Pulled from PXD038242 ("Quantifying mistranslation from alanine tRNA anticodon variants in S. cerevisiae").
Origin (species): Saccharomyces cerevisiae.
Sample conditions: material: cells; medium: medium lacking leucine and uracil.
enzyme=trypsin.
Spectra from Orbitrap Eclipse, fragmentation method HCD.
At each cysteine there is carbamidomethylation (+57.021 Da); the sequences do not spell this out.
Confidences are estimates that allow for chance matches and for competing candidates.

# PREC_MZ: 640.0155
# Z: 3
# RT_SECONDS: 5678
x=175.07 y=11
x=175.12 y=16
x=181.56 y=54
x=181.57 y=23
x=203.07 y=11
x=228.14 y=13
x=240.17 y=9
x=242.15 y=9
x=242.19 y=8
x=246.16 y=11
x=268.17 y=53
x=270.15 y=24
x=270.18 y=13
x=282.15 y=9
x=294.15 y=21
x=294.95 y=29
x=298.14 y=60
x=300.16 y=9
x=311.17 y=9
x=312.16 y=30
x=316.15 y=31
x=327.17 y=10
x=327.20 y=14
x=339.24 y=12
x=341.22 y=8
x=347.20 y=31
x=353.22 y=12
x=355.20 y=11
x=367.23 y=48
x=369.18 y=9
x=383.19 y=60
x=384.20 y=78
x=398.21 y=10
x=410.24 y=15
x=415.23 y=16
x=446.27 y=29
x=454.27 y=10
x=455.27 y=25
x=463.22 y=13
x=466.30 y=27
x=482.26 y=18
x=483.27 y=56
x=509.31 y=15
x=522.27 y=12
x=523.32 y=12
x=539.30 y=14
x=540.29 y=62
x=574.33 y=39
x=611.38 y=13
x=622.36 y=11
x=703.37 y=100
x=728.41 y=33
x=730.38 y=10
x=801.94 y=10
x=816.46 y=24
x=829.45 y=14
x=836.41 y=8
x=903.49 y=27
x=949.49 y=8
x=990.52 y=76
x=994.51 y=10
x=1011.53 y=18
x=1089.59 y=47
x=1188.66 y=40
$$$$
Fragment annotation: {"175.12": "y1 +R", "246.16": "y2 +A", "347.20": "y3 +T", "446.27": "y4 +V", "574.33": "y5 +Q", "703.37": "y6 +E", "816.46": "y7 +I", "903.49": "y8 +S", "990.52": "y9 +S", "1089.59": "y10 +V", "1188.66": "y11 +V", "728.41": "y13^2+ +PK(ac)", "801.94": "y14^2+ +F", "203.07": "b2 +DS", "316.15": "b3 +L", "463.22": "b4 +F", "730.38": "b6 +PK(ac)", "829.45": "b7 +V", "298.14": "b3-H2O", "175.07": "a2", "228.14": "QV internal", "240.17": "PK(ac)-CO internal", "242.19": "K(ac)V-CO internal", "268.17": "PK(ac) internal", "270.18": "K(ac)V internal", "367.23": "PK(ac)V internal", "415.23": "FPK(ac) internal", "466.30": "PK(ac)VV internal"}
Ranking:
1) DSLFPK(ac)VVSSIEQVTAR [0.99]
Modifications: acetylation on K6
Chemical formula: C85H140N22O28
Share of listed intensity explained: 52%
Bond coverage: 14 of 16
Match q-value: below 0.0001
Neutral mass: 1917.025 Da
Residues whose order the peaks leave open: D1-S2, P5-K6